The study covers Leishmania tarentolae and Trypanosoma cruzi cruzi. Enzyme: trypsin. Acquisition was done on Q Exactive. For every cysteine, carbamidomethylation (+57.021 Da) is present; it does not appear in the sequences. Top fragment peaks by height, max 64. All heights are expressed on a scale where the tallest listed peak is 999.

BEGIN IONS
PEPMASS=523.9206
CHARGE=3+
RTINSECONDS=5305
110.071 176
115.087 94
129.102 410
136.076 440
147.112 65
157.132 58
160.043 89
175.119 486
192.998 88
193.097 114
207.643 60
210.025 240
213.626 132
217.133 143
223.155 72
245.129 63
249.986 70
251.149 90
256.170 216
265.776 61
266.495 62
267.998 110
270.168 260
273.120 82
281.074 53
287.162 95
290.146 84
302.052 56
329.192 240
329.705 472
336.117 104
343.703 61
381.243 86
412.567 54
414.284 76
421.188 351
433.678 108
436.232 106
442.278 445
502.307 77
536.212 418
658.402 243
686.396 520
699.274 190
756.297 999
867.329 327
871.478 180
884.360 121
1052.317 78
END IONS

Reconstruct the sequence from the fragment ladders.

The neutral mass calculated from the precursor m/z 523.9206 and charge 3+ is 1568.740 Da.

Stepping through the y ions from the C-terminus, beginning from water plus a proton (19.018):
y1 175.119: +156.101 = R
y2 290.146: +115.027 = D
y3 421.188: +131.042 = M
y4 536.212: +115.024 = D
y5 699.274: +163.062 = Y
y6 756.297: +57.023 = G
y7 884.360: +128.063 = Q
From the last y ion up to MH+: 685.39 = a gap (residues unknown)

b ladder (N-terminus first), start = proton (1.007):
b? 329.192: +328.185 = a gap (residues unknown)
b? 442.278: +113.086 = L/I
b? 686.396: +244.118 = a gap, perhaps F + P, or L/I + M
b? 871.478: +185.082 = a gap, perhaps A + N, or G + Q

From these steps alone: {328.185}L{244.118}QGYDMDR. Leu and Ile weigh the same, so both are written L.

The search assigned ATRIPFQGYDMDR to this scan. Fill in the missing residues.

328.185: ATR, 328.186 by calculation
244.118: PF, 244.121 by calculation
The whole peptide comes to 1568.741 Da, against 1568.740 measured.

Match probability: 99%
Fragment matches: y1 (175.12), y2 (290.15), y3 (421.19), y4 (536.21), y5 (699.27), y6 (756.30), y7 (884.36), b3 (329.19), b4 (442.28), b5^2+ (270.17), b6 (686.40), b6^2+ (343.70), b8 (871.48), y2-NH3 (273.12), y7-NH3 (867.33), y7-H2O^2+ (433.68), a4 (414.28), a6 (658.40), internal PF-CO (217.13), internal PF (245.13), internal GYD (336.12), Y immonium (136.08)